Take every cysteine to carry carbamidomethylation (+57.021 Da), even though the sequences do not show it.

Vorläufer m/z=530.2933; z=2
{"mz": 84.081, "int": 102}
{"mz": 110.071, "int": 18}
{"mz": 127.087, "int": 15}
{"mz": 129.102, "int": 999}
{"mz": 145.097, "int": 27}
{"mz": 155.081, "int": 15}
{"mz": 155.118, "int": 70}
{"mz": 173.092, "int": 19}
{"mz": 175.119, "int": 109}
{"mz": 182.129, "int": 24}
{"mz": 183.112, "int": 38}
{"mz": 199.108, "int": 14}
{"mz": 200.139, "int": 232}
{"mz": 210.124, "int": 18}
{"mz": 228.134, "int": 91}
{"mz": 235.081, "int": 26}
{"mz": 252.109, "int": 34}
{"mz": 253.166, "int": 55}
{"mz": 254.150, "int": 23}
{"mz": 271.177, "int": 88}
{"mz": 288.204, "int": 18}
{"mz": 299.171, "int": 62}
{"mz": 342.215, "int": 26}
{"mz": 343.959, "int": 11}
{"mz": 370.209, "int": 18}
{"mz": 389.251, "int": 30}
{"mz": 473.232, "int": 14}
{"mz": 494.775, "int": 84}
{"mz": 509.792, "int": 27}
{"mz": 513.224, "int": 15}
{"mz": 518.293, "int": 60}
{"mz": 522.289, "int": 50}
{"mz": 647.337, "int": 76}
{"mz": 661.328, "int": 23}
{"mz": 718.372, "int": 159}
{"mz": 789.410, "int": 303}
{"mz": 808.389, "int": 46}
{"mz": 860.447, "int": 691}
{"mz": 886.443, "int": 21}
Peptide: AKAAAEETIR
Confidence: confident, 99%
Alternatives: none in contention
PTMs: none
Elemental formula: C44H78N14O16
Matched intensity: 56%
Cleavages seen: 9 of 9
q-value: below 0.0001
Protein match: NAD(P)-binding domain-containing protein (FRAAL4276, Q0RHV5)
Species: Frankia alni
Measured neutral mass: 1058.572 Da
Residues the ladder does not order: none
Fragment ions:
{"mz": 84.081, "int": 102} imm K-17
{"mz": 110.071, "int": 18} n/a
{"mz": 127.087, "int": 15} n/a
{"mz": 129.102, "int": 999} n/a
{"mz": 145.097, "int": 27} n/a
{"mz": 155.081, "int": 15} n/a
{"mz": 155.118, "int": 70} n/a
{"mz": 173.092, "int": 19} n/a
{"mz": 175.119, "int": 109} y1
{"mz": 182.129, "int": 24} b2-18
{"mz": 183.112, "int": 38} b2-17
{"mz": 199.108, "int": 14} n/a
{"mz": 200.139, "int": 232} b2
{"mz": 210.124, "int": 18} n/a
{"mz": 228.134, "int": 91} n/a
{"mz": 235.081, "int": 26} n/a
{"mz": 252.109, "int": 34} n/a
{"mz": 253.166, "int": 55} b3-18
{"mz": 254.150, "int": 23} b3-17
{"mz": 271.177, "int": 88} b3
{"mz": 288.204, "int": 18} y2
{"mz": 299.171, "int": 62} n/a
{"mz": 342.215, "int": 26} b4
{"mz": 343.959, "int": 11} n/a
{"mz": 370.209, "int": 18} n/a
{"mz": 389.251, "int": 30} y3
{"mz": 473.232, "int": 14} n/a
{"mz": 494.775, "int": 84} y9^2
{"mz": 509.792, "int": 27} n/a
{"mz": 513.224, "int": 15} n/a
{"mz": 518.293, "int": 60} y4
{"mz": 522.289, "int": 50} n/a
{"mz": 647.337, "int": 76} y5
{"mz": 661.328, "int": 23} n/a
{"mz": 718.372, "int": 159} y6
{"mz": 789.410, "int": 303} y7
{"mz": 808.389, "int": 46} n/a
{"mz": 860.447, "int": 691} y8
{"mz": 886.443, "int": 21} n/a

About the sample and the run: Material from Frankia alni ACN14a was analysed. Recorded for this sample: strain: ACN14a. The digesting enzyme was trypsin. Spectrometer: Q Exactive.